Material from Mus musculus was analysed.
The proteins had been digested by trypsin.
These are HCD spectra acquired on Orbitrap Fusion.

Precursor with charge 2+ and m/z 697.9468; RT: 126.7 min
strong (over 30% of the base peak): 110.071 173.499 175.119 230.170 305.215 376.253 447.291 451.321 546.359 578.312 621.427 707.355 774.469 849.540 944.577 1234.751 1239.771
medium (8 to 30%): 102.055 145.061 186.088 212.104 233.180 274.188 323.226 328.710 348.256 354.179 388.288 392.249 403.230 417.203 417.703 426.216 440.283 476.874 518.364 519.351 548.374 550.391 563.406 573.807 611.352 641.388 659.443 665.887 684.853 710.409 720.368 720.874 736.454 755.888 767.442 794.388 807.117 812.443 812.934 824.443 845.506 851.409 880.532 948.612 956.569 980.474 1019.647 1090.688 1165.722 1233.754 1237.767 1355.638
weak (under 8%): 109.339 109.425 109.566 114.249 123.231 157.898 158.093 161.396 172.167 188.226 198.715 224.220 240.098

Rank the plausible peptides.
(+304.21)-AAVLDAVK(+304.21) (prob. 99%)

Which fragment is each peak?
ion	m/z
intact tag	305.22
a1	348.26
b1	376.25
b2	447.29
y1	451.32
a3	518.36
b3	546.36
y2	550.39
y3	621.43
b4	659.44
y4	736.45
b5	774.47
b6	845.51
y5	849.54
b7	944.58
y6	948.61
y7	1019.65